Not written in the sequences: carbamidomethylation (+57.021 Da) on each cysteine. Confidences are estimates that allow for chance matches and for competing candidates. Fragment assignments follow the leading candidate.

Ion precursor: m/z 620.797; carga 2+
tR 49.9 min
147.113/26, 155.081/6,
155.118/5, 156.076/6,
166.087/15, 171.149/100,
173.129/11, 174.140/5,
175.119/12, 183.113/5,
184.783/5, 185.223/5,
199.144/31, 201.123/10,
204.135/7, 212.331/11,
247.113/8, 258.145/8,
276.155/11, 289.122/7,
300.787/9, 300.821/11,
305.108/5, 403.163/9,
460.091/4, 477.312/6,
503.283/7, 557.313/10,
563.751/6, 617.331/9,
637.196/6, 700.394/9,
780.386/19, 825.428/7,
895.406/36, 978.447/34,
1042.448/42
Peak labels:
  147.113 y1 +K
  276.155 y2 +E
  503.283 y4 +NL
  617.331 y5 +N
  780.386 y6 +Y
  895.406 y7 +D
  1042.448 y8 +M[+15.9949]
  199.144 b2 +VV
  258.145 y2-H2O
  978.447 y8-CH4SO
  171.149 a2
  247.113 int. VM[+15.9949]
Peptide call: VVM[+15.9949]DYNNLEK
Confidence: 99%
Runners-up: none close
Molecular formula: C53H85N13O19S
Theoretical neutral mass: 1239.5805 Da
Intensity explained: 63%
Bonds covered: 7 of 9
Organism: Rattus norvegicus

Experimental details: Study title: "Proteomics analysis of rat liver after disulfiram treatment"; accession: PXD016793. The analysed material came from Rattus norvegicus. Sample details: strain: Sprague-Dawley; material: liver; treatment: disulfiram; dose: 100 mg/kg body weight; medium: standard diet; time: 12 weeks. The protease used was trypsin. MS/MS on Q Exactive, fragmentation by HCD.